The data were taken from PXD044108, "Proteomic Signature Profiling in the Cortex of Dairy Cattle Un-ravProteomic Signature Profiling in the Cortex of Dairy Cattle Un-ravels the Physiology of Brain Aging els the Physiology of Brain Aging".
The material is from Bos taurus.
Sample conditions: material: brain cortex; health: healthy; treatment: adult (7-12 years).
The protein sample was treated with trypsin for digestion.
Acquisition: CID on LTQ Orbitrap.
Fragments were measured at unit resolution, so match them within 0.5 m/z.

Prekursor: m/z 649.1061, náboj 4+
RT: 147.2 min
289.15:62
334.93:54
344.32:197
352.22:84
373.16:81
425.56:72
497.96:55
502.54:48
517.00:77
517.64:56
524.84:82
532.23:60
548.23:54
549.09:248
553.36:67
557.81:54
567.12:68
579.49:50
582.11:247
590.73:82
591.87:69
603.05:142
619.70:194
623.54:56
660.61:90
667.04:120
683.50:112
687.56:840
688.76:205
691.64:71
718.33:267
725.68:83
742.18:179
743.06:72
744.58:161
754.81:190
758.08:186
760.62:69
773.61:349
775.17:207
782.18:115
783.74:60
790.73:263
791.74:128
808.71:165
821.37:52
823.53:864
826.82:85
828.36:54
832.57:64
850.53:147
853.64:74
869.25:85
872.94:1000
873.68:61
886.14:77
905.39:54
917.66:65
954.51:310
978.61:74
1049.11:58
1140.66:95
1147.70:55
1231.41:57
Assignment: VHVDEVGGEALGRLLVVYPWTQR
Certainty: 99%
Elemental formula: C118H185N33O33 | Calculated mass: 2592.3813 Da | Precursor error: +5.4 ppm | Cleavages seen: 6 of 22 | Protein match: Hemoglobin beta (HBB, D4QBB3) | Protein positions: 17-39 | Residues whose order the peaks leave open: V1-L11, G12-R13, P19-R23
Ions assigned:
m/z 687.56: y5
m/z 344.32: y5 2+
m/z 850.53: y6
m/z 524.84: y8 2+
m/z 744.58: y12 2+
m/z 660.61: b13 2+
m/z 773.61: b15 2+
m/z 549.09: b16 3+
m/z 872.94: b17 2+
m/z 954.51: b18 2+
m/z 718.33: b7-H2O
m/z 582.11: b17 3+ or b12 2+